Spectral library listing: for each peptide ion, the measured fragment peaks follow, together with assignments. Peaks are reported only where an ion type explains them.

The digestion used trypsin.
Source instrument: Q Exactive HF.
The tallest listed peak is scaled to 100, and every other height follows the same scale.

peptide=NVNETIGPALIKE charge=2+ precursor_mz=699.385
    m=186.124 h=100 [a2]
    m=214.119 h=31 [b2]
    m=226.117 h=19 [int(GPA)]
    m=272.159 h=7 [int(TIG)]
    m=276.156 h=33 [y2]
    m=282.181 h=14 [int(PAL)]
    m=328.159 h=9 [b3]
    m=339.202 h=19 [int(IGPA)]
    m=389.240 h=13 [y3]
    m=670.409 h=9 [y6]
    m=727.430 h=23 [y7]
Match probability: 0.99

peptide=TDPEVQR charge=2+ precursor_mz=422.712
    m=158.091 h=17 [y1-NH3]
    m=175.119 h=55 [y1]
    m=189.087 h=26 [a2]
    m=199.108 h=23 [int(PE-CO)]
    m=217.082 h=22 [b2]
    m=227.101 h=28 [int(PE)]
    m=286.148 h=11 [y2-NH3]
    m=402.246 h=68 [y3]
    m=531.291 h=74 [y4]
    m=628.342 h=100 [y5]
Match probability: 0.95

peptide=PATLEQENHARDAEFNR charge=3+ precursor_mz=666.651
    m=120.081 h=28 [Imm-F]
    m=141.102 h=100 [a2]
    m=155.081 h=27 [int(AT-H2O)]
    m=157.109 h=7 [y1-H2O]
    m=158.092 h=11 [y1-NH3]
    m=159.077 h=9 [int(DA-CO)]
    m=169.097 h=96 [b2]
    m=173.092 h=11 [int(AT)]
    m=175.119 h=65 [y1]
    m=187.072 h=10 [int(DA)]
    m=187.144 h=42 [int(TL-CO)]
    m=197.129 h=16 [int(TL-H2O)]
    m=215.139 h=22 [int(TL)]
    m=240.099 h=8 [int(EQ-H2O)]
    m=252.134 h=23 [b3-H2O]
    m=258.108 h=12 [int(EQ)]
    m=270.144 h=48 [b3]
    m=272.135 h=10 [y2-NH3]
    m=419.203 h=7 [y3-NH3]
    m=436.229 h=30 [y3]
    m=558.268 h=8 [y9^2+]
    m=565.270 h=7 [y4]
    m=615.292 h=18 [y10^2+]
    m=636.309 h=52 [y5]
    m=734.832 h=9 [y12-H2O^2+]
    m=735.326 h=10 [y12-NH3^2+]
    m=743.838 h=25 [y12^2+]
    m=751.336 h=9 [y6]
    m=752.349 h=6 [b7-NH3]
    m=799.848 h=6 [y13-NH3^2+]
    m=808.367 h=38 [y13^2+]
    m=864.902 h=14 [y14^2+]
    m=865.408 h=19 [b8-H2O]
    m=890.413 h=9 [y7-NH3]
    m=906.917 h=9 [y15-NH3^2+]
    m=915.425 h=43 [y15^2+]
    m=941.948 h=12 [y16-H2O^2+]
    m=942.433 h=12 [y16-NH3^2+]
    m=950.954 h=33 [y16^2+]
    m=961.446 h=11 [y8-NH3]
Match probability: 0.99

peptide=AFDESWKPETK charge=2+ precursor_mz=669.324
    m=120.081 h=77 [Imm-F]
    m=129.102 h=100 [y1-H2O]
    m=130.087 h=9 [y1-NH3]
    m=147.113 h=22 [y1]
    m=159.092 h=25 [Imm-W]
    m=191.119 h=49 [a2]
    m=219.113 h=12 [b2]
    m=227.103 h=11 [int(PE)]
    m=245.077 h=16 [int(DE)]
    m=248.161 h=30 [y2]
    m=263.103 h=16 [int(FD)]
    m=328.151 h=9 [int(PET)]
    m=332.108 h=9 [int(DES)]
    m=334.139 h=11 [b3]
    m=474.256 h=51 [y4]
    m=602.352 h=13 [y5]
Match probability: 0.99